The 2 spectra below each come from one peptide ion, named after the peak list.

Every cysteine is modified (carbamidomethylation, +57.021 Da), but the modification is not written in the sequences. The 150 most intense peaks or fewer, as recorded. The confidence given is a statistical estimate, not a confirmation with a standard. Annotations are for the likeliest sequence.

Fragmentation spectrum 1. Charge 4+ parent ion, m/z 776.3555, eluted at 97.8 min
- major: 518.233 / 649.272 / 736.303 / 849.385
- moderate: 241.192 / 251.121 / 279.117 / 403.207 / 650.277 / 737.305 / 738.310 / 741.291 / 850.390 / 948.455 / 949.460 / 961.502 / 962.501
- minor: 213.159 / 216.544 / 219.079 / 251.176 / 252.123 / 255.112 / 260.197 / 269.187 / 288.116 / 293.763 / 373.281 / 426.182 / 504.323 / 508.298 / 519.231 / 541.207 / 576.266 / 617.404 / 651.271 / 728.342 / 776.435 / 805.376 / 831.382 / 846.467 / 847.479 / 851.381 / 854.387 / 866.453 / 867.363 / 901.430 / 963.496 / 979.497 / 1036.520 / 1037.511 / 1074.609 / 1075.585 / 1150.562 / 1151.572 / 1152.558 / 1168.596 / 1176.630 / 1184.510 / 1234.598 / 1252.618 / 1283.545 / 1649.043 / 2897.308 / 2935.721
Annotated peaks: 403.207 y3 +NNR, 518.233 y4 +D, 649.272 y5 +M, 736.303 y6 +S, 849.385 y7 +L, 948.455 y8 +V, 279.117 b2 +MF, 426.182 b3 +F, 541.207 b4 +D, 741.291 b6 +AE, 854.387 b7 +L, 831.382 y7-H2O, 251.121 a2, 213.159 int VL, 219.079 int SM, 252.123 a2 isotope, 519.231 y4 isotope, 650.277 y5 isotope, 737.305 y6 isotope, 738.310 y6 2nd isotope, 850.390 y7 isotope, 949.460 y8 isotope
Peptide matches:
1) MFFDAELSQMQTHVSDTSVVLSMDNNR - very likely, 90%
Elemental formula: C130H204N36O46S3 | Taxon: Homo sapiens | Residues whose order the peaks leave open: M1-F2, A5-E6, S8-V19, N25-R27

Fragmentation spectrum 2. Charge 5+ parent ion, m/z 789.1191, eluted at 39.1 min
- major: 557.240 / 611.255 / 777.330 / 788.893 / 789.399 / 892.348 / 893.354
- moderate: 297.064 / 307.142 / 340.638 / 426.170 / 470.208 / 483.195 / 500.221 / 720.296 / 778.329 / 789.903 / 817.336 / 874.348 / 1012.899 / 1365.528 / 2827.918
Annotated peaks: 307.142 y2 +CK, 470.208 y3 +Y, 557.240 y4 +S, 720.296 y5 +Y, 777.330 y6 +G, 892.348 y7 +D, 1365.528 y13, 1012.899 y19(2+), 426.170 b5, 483.195 b6 +G, 611.255 b7 +Q, 874.348 y7-H2O, 340.638 b8-H2O(2+), 778.329 y6 isotope, 893.354 y7 isotope
Peptide matches:
1) HGSGSGQSSSYGQHGSGSGQSSGYSQHGSGSGQDGYSYCK - very likely, 90%
Elemental formula: C157H225N53O66S | Taxon: Homo sapiens | Residues whose order the peaks leave open: H1-S5, S8-S21, S22-H27, G28-Q33, C39-K40

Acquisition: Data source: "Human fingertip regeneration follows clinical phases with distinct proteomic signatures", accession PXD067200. Biological source: Homo sapiens. Human fingertip amputations were treated with a silicone finger cap with a reservoir from which wound fluid was collected at regular intervals during regeneration. Wound fluid proteomes were profiled by gel-based LC-MS/MS to characterize four clinically defined regeneration phases (coagulation, hypergranulation, proliferation, epithelialization). Each wound fluid sample was separated on a gel and cut into several regions that were measured separately. Wound fluid proteins separated by gel; gel regions excised, reduced, alkylated, in-gel trypsin digested; retention time peptide standards spiked; nano-LC with trap column, 90 min gradient; Q Exactive HF data-dependent acquisition, label-free. Sample conditions: material: wound fluid; clinical group: fingertip amputation wound; treatment: silicone finger cap. The protease here was trypsin. Instrument of acquisition: Q Exactive HF.